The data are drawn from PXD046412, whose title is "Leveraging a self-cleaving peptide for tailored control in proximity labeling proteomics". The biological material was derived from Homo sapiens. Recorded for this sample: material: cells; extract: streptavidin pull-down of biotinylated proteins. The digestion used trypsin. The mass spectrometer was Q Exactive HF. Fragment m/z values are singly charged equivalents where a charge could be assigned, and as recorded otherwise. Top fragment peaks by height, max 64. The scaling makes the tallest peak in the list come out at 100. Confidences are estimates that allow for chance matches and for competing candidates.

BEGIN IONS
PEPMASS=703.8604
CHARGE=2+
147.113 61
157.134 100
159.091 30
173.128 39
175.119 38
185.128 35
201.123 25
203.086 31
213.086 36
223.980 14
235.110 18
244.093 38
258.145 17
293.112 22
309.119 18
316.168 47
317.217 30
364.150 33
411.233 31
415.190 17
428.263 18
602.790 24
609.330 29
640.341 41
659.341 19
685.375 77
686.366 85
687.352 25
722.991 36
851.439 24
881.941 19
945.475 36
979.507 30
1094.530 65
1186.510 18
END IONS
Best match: ALQDGAELYEAVK (high)
Theoretical neutral mass: 1405.7089 Da
Bonds covered: 7 of 12
From protein: Breast cancer type 2 susceptibility protein (BRCA2, P51587)
Protein's organism: Homo sapiens
Measured neutral mass: 1405.706 Da
Annotated peaks: {"147.113": "y1", "157.134": "a2", "185.128": "b2", "244.093": "DGA internal", "317.217": "y3", "364.150": "YEA internal", "602.790": "y11-H2O++", "609.330": "y5", "659.341": "y12-H2O++", "851.439": "y7", "979.507": "y9", "1094.530": "y10"}